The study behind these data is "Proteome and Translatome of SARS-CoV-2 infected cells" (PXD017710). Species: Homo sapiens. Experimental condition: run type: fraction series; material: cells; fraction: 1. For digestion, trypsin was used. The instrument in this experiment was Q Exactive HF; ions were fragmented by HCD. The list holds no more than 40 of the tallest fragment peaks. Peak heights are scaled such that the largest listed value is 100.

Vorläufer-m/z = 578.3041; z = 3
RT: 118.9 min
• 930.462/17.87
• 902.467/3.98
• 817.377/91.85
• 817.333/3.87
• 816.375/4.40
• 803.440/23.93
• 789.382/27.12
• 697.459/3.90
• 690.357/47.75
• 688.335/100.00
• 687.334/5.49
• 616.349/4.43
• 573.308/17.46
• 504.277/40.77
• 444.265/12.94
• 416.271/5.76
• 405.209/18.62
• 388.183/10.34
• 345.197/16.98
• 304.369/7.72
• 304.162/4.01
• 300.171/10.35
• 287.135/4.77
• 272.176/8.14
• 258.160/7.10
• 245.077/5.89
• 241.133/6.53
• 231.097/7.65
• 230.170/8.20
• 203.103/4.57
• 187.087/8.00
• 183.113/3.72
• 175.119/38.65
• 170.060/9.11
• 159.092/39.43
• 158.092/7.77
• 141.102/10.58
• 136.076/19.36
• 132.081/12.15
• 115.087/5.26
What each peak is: y_1 at 175.119, y_2 at 304.162, y_3 at 405.209, y_4 at 504.277, y_5 at 690.357, y_6 at 803.440, b_1 at 345.197, b_2 at 444.265, b_3 at 573.308, b_4 at 688.335, b_5 at 817.377, b_6 at 930.462, y_1-NH3 at 158.092, y_2-NH3 at 287.135, y_3-NH3 at 388.183, a_2 at 416.271, a_5 at 789.382, a_6 at 902.467, int(TE-CO) at 203.103, int(TE) at 231.097, int(ED) at 245.077, int(LW-CO) at 272.176, int(LW) at 300.171, imm. W at 159.092, intact tag at 230.170
Putative peptide: [TMT6plex]-DVEDEILWVTER [secure, 99%]
Molecular formula: C74[13C]4H122N17[15N]O26 | Calculated mass: 1731.8882 Da | Precursor mass error: +1.3 ppm | Explained intensity: 84% | Bond coverage: 11 of 11 | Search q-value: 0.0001 | Protein match: Spectrin beta chain, non-erythrocytic 2 (SPTBN2, O15020) | Order taken from the database: none